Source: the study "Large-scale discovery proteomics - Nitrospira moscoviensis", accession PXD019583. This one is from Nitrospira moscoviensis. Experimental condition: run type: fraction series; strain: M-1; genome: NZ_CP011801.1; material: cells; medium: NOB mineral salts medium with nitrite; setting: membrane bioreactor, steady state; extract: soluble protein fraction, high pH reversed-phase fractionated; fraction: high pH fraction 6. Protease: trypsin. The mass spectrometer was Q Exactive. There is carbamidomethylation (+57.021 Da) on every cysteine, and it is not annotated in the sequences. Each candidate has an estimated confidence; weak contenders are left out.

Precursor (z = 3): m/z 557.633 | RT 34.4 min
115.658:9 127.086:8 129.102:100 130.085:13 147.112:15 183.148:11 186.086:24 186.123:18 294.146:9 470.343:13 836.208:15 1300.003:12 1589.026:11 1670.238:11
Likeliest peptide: GKGQLTLTGHLGDVM[Oxidation]K
Est. probability: 60%
Observed mass: 1669.877 Da
Labelled peaks: 129.102 (y1-H2O), 186.123 (b2), 147.112 (y1), 130.085 (y1-NH3), 294.146 (y2)